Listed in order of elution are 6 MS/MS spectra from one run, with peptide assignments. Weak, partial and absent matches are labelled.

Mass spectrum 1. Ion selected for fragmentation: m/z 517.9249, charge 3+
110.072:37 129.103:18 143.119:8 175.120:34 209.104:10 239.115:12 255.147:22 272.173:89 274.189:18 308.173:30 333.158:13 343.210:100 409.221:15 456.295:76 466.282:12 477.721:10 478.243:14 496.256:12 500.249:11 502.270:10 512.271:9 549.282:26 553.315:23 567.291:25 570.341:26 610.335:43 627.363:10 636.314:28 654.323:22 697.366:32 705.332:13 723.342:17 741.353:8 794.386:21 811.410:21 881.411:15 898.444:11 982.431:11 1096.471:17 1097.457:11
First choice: no confident match

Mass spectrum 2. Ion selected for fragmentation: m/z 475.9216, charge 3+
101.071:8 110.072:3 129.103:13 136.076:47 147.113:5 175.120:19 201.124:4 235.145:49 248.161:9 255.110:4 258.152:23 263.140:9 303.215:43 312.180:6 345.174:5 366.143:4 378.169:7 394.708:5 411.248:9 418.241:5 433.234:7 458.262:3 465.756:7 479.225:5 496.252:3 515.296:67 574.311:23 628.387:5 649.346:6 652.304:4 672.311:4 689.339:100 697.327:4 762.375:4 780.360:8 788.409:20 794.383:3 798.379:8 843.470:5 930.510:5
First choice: GAGT[-18.0106]NLSGGTIPDKR [good]
Elemental formula: C59H100N20O21
Theoretical neutral mass: 1424.7372 Da
Backbone bonds with an ion: 9 of 14
Protein's organism: Nitratidesulfovibrio vulgaris
Residues the ladder does not order: G1-A2, G3-L6
Peak identities: a2 101.071, y1 175.120, int(GT[-18.0106]N) 255.110, y4 2+ 258.152, y2 303.215, b5-NH3 366.143, y3 418.241, y13 3+ 433.234, y9 2+ 465.756, b6-NH3 479.225, b6 496.252, y4 515.296, y5 628.387, y13 2+ 649.346, b9 697.327, b10-H2O 780.360, b10 798.379, y8 843.470, y9 930.510

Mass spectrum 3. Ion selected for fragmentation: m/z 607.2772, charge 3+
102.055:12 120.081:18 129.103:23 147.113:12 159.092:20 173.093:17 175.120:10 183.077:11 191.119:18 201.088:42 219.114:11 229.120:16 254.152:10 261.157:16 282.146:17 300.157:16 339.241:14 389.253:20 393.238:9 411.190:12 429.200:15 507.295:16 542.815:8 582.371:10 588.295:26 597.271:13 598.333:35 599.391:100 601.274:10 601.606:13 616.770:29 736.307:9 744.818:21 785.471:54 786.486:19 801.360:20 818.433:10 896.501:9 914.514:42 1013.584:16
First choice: AFISSGYNPEKPMANR + a calcium ion in place of two protons (+37.947 Da) (site open) [tentative]
Peak identities: immonium F 120.081, y1 175.120, a2 191.119, b2 219.114, y5 588.295, prec-H2O 3+ 601.274, prec-NH3 3+ 601.606, b11 2+ 616.770, y13-NH3 2+ 736.307, y13 2+ 744.818, y14 2+ 801.360

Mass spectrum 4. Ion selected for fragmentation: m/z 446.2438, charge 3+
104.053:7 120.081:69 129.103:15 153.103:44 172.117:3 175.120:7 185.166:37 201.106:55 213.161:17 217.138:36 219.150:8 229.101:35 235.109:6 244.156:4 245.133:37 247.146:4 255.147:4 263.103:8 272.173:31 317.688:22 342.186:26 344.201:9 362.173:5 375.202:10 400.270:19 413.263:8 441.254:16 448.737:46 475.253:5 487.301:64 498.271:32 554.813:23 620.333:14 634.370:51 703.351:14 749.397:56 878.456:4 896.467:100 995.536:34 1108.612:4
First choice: PMLVFDFSKPR [firm]
Elemental formula: C63H97N15O15S
Theoretical neutral mass: 1335.7009 Da
Backbone bonds with an ion: 10 of 10
Protein's organism: Methanococcus maripaludis
Residues the ladder does not order: none
Peak identities: immonium M 104.053, immonium F 120.081, y1 175.120, int(LV-CO) 185.166, a2 201.106, int(LV) 213.161, int(ML-CO) 217.138, int(VF-CO) 219.150, b2 229.101, int(FS) 235.109, y4 2+ 244.156, int(ML) 245.133, int(VF) 247.146, y2-NH3 255.147, int(FD) 263.103, y2 272.173, y5 2+ 317.688, b3 342.186, int(MLV) 344.201, int(VFD) 362.173, y6 2+ 375.202, y3 400.270, b4 441.254, y7 2+ 448.737, y4 487.301, y8 2+ 498.271, y9 2+ 554.813, y10 2+ 620.333, y5 634.370, b6 703.351, y6 749.397, y7-H2O 878.456, y7 896.467, y8 995.536, y9 1108.612

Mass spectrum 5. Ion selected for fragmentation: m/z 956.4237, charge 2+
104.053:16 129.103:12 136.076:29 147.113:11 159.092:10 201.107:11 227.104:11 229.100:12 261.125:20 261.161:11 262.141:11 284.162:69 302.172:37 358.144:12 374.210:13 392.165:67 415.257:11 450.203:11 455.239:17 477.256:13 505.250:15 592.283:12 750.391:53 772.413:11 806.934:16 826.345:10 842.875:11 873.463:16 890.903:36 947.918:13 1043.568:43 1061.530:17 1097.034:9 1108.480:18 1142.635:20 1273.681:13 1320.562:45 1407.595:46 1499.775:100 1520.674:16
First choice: MPYISPDFGPTSFGMDK with a sodium ion in place of a proton (+21.982 Da) (unlocalised) [good]
Protein's organism: Nitratidesulfovibrio vulgaris
Peak identities: immonium M 104.053, y1-H2O 129.103, immonium Y 136.076, y1 147.113, a2 201.107, b2 229.100, y2 262.141, int(PYI) 374.210, b3 392.165, y4 450.203, a4 477.256, b4 505.250, b5 592.283, b7 826.345, y16 2+ 890.903, prec-NH3 2+ 947.918, y12 1320.562, y13 1407.595, y14 1520.674

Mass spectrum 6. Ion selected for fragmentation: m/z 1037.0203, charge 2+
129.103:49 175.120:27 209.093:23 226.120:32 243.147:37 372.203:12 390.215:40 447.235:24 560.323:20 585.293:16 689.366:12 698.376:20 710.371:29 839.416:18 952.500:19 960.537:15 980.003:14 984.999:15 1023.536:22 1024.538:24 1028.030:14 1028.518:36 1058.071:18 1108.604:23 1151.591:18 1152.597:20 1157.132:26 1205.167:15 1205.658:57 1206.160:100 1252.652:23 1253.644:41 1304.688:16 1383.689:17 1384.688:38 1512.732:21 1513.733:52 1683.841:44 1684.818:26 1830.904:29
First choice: NKFGIEMTQ[+0.9840]ALEGYMLAR [good]
Elemental formula: C91H145N23O28S2
Theoretical neutral mass: 2072.0071 Da
Backbone bonds with an ion: 13 of 17
Protein's organism: Nitratidesulfovibrio vulgaris
Residues the ladder does not order: G13-A17
Peak identities: y1 175.120, b2-NH3 226.120, b2 243.147, b3-H2O 372.203, b3 390.215, b4 447.235, b5 560.323, b6 689.366, y6 710.371, y7 839.416, y8 952.500, y17 2+ 980.003, y9 1023.536, y9 isotope 1024.538, prec-H2O 2+ 1028.030, prec-NH3 2+ 1028.518, y10 1152.597, y11 1253.644, y12 1384.688, y13 1513.733, y15 1683.841, y16 1830.904

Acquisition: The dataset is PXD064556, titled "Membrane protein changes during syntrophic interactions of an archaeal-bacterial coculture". The study covers Nitratidesulfovibrio vulgaris str. Hildenborough and Methanococcus maripaludis S2. For digestion, trypsin was used. Fragmentation: HCD; instrument: Orbitrap Exploris 480.